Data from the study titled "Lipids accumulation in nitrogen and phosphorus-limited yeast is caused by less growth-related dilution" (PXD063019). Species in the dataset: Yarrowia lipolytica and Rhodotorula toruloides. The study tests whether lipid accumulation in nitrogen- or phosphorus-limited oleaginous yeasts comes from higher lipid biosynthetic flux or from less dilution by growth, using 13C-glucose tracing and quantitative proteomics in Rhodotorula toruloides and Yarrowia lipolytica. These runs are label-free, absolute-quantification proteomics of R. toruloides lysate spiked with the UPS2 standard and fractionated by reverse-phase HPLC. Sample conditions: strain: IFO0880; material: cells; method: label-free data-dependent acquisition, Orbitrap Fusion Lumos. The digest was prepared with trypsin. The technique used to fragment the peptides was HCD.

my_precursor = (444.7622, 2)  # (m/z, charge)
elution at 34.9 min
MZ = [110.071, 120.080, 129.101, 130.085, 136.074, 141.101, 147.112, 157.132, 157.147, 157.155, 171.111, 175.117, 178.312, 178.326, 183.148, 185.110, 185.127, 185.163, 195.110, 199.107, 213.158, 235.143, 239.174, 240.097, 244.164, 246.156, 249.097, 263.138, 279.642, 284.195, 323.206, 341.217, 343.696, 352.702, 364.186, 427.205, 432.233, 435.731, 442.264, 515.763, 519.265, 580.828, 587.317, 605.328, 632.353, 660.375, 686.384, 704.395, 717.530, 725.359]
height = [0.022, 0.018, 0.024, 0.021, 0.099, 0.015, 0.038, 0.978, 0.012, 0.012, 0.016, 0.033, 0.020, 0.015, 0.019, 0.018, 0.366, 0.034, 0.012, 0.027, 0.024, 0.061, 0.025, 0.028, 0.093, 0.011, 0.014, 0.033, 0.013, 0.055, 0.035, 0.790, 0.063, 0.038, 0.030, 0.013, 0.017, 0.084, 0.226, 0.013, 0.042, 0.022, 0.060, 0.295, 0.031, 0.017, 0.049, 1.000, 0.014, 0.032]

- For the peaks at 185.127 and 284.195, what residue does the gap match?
  The step is 99.068; valine (V) has residue mass 99.068 and matches it.

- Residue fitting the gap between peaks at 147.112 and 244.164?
  Observed difference: 97.052. Matching residue: proline (P). Residue mass: 97.053.

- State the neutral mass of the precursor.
  The calculation (m/z − 1.00728) × 2 returns 887.510 Da.

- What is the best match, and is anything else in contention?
  1. AIVYTPPK [almost certain]

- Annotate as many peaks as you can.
  y6 704.395, a2 157.132, y3 341.217, b2 185.127, y5 605.328, y4 442.264, Imm-Y 136.074, y2 244.164, y6-H2O^2+ 343.696, internal VY-CO 235.143, y5-H2O 587.317, b3 284.195, y6-H2O 686.384, y1 147.112, y6^2+ 352.702, y3-H2O 323.206, internal IV-CO 185.163, internal VY 263.138, internal VYT 364.186, internal TP 199.107, y1-H2O 129.101, internal IV 213.158, y1-NH3 130.085, internal TP-CO 171.111, internal PP 195.110

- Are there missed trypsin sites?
  Zero.